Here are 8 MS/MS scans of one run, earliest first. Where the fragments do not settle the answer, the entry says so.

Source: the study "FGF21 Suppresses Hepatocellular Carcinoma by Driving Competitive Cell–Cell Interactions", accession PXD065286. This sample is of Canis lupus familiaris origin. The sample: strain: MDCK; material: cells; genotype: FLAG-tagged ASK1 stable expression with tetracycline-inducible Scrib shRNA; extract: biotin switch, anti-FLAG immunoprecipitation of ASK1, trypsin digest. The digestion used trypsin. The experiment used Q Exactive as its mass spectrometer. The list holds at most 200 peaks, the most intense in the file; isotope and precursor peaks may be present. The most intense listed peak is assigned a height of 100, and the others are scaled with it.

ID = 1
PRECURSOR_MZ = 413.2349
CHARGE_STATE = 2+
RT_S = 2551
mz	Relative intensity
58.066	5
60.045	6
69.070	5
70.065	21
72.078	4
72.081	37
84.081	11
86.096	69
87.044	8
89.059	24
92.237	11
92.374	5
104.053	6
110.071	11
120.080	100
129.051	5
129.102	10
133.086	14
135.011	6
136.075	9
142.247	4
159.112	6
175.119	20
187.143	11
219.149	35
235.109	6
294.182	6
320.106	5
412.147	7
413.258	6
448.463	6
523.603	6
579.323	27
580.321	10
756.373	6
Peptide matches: unknown

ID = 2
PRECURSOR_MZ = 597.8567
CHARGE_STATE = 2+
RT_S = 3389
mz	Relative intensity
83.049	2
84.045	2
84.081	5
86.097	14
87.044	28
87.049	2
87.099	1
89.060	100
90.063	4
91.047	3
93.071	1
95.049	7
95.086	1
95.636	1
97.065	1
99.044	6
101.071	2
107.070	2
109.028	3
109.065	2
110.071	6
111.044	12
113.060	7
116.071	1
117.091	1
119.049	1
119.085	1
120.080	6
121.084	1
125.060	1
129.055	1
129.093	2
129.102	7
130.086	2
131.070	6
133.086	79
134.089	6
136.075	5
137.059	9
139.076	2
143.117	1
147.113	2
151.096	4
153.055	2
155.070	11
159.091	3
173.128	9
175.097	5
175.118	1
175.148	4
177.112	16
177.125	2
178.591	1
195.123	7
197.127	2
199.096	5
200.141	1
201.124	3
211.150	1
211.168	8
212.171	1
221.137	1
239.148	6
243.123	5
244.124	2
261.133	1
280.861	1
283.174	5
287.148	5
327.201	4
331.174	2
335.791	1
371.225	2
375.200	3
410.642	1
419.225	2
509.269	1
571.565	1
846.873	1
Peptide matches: no reliable match

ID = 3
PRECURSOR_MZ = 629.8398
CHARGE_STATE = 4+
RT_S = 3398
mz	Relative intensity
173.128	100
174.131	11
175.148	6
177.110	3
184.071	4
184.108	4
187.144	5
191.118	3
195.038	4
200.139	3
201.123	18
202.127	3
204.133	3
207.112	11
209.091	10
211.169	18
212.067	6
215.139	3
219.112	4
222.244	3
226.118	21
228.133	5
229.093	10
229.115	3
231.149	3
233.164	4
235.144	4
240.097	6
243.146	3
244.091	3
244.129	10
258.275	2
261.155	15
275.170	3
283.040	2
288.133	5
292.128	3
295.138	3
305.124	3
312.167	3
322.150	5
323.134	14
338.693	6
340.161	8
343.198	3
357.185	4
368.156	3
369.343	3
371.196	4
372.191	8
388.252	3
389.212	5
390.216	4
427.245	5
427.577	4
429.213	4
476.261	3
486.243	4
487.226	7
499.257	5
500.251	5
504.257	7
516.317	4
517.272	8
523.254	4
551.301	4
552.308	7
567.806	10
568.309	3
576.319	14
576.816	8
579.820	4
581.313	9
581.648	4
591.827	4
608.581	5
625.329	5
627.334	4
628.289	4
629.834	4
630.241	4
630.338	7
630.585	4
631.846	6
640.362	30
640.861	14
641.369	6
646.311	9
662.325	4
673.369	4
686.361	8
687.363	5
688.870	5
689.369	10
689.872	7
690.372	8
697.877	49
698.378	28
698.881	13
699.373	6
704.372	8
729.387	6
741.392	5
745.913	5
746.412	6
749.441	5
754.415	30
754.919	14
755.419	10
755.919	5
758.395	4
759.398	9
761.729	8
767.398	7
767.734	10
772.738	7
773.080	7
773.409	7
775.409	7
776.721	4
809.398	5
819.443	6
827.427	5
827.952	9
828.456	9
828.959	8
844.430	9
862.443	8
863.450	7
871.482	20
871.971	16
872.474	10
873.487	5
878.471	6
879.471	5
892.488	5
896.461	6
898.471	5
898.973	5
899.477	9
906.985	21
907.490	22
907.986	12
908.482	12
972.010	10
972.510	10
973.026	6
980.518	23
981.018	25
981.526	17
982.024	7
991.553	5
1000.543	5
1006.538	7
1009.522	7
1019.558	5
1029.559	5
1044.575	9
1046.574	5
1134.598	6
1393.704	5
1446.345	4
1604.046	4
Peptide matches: none found

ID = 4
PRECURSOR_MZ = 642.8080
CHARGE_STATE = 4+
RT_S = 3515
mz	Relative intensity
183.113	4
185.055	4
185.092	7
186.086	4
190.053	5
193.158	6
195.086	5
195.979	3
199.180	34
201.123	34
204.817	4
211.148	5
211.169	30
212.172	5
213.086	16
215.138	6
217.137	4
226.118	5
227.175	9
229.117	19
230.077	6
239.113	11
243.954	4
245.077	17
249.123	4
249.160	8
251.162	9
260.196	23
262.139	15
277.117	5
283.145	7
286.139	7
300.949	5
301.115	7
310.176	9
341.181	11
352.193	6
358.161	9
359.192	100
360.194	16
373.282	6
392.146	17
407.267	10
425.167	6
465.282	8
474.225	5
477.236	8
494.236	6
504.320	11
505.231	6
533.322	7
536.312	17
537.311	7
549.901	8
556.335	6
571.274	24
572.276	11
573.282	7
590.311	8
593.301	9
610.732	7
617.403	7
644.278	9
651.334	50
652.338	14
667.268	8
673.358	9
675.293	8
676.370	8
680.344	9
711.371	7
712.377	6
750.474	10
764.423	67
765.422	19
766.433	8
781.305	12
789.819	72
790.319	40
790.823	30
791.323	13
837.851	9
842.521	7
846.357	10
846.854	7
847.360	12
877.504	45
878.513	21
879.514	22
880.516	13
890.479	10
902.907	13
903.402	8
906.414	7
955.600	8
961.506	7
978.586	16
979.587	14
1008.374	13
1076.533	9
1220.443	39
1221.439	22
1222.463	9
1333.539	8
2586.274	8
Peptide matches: no reliable match

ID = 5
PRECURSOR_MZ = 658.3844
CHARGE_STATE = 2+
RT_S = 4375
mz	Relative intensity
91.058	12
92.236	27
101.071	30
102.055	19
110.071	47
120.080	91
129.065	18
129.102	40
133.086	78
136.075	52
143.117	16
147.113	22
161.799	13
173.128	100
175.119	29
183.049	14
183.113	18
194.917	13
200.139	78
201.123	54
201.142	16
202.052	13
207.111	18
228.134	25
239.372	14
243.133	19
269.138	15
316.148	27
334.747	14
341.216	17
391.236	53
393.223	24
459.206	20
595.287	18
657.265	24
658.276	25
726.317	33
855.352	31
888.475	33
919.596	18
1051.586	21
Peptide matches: no confident match

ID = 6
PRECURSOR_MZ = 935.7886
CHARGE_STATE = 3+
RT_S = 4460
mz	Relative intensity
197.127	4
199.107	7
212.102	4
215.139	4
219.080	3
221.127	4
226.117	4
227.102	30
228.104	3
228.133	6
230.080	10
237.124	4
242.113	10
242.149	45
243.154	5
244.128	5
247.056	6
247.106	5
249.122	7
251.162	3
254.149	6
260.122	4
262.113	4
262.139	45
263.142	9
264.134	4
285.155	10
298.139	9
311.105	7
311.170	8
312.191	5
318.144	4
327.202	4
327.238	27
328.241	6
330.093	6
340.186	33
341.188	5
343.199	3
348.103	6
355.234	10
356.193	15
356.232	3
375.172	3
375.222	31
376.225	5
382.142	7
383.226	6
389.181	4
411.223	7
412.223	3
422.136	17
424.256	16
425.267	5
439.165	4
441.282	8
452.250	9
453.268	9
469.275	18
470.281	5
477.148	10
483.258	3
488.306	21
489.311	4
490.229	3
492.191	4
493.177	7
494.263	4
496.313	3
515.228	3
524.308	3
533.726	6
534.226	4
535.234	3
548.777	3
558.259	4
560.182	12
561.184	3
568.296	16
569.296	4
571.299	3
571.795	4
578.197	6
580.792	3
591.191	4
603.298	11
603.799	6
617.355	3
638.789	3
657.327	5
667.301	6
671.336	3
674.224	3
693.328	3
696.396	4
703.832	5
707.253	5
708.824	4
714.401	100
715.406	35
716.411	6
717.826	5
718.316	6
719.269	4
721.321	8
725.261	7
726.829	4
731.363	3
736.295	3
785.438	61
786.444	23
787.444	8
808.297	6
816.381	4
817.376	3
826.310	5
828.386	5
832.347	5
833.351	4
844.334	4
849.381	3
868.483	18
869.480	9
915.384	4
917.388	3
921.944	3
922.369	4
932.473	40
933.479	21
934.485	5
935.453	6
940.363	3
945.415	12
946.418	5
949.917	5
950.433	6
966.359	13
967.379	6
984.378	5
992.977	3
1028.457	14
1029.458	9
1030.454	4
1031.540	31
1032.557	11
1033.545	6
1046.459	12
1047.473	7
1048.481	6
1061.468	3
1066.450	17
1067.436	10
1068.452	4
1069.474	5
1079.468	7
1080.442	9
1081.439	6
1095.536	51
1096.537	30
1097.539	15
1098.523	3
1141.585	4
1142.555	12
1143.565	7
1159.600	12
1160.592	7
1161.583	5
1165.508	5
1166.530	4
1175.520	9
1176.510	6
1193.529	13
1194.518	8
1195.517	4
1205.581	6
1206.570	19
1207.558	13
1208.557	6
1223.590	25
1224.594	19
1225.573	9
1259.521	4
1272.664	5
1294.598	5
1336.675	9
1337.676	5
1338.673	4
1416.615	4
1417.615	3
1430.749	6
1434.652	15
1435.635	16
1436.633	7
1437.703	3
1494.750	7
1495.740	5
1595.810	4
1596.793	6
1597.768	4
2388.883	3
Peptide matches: no peptide assigned

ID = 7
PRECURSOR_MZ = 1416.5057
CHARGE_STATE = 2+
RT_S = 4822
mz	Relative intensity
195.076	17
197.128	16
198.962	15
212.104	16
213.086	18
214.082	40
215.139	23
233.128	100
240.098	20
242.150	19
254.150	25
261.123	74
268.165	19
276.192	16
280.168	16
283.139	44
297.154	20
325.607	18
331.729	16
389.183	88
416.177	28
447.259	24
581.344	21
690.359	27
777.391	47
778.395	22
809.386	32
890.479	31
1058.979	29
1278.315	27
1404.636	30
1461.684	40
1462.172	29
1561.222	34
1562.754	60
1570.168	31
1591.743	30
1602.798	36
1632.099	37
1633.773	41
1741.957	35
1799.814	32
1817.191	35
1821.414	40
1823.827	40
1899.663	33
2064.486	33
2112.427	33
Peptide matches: no peptide assigned

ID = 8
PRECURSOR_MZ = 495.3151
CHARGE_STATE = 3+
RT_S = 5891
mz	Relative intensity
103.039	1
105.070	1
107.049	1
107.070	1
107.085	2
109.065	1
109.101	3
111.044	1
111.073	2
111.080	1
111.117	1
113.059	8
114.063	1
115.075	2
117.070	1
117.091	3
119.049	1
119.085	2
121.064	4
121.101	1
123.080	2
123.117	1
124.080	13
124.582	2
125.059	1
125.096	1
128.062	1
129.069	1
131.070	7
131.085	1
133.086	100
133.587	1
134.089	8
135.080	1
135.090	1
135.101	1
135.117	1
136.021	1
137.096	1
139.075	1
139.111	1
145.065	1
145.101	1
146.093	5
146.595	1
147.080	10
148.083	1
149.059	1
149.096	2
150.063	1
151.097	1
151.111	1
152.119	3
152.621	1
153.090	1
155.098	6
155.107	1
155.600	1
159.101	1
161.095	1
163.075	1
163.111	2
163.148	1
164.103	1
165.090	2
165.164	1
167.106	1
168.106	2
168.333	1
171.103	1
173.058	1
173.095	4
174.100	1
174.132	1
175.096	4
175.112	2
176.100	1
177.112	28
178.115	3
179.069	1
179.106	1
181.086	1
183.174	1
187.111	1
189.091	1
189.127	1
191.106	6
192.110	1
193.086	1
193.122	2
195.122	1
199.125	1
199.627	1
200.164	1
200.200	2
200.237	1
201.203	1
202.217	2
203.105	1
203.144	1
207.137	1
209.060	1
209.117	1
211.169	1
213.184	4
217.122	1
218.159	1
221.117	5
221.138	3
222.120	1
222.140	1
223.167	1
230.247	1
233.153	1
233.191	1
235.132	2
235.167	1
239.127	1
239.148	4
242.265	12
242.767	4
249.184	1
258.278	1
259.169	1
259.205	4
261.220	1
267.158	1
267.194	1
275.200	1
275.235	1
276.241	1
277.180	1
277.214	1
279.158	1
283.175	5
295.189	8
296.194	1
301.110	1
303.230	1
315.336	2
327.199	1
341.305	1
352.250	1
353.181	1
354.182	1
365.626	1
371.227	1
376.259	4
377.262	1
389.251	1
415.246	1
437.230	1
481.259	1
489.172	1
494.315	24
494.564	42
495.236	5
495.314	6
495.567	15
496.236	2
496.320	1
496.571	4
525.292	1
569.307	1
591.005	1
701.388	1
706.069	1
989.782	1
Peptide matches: no reliable match